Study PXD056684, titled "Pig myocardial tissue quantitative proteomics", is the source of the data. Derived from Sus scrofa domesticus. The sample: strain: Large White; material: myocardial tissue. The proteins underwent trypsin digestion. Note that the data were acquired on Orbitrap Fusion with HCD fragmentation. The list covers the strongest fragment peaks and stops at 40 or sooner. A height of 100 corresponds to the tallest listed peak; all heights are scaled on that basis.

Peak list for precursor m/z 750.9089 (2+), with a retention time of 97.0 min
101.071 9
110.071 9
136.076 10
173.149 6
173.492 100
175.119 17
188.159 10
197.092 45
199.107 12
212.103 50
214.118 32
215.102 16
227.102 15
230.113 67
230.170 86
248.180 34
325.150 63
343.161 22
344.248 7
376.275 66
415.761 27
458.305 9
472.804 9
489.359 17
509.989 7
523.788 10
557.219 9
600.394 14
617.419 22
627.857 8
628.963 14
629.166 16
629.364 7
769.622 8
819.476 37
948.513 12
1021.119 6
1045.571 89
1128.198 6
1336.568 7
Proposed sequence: [+42.0106]-ATQIPESDQIK[+229.1629], probability 99%
Modified residues: acetylation on the N-terminus and a TMT 6/10/11-plex tag on K11 | Error: -0.1 ppm | Explained intensity: 50% | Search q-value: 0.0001 | Organism: Sus scrofa | Measured neutral mass: 1499.803 Da
Annotated peaks:
376.275  y1
489.359  y2
617.419  y3
819.476  y5
948.513  y6
1045.571  y7
215.102  b2
343.161  b3
600.394  y3-NH3
197.092  b2-H2O
325.150  b3-H2O
557.219  int PESDQ
101.071  immonium Q
230.170  whole tag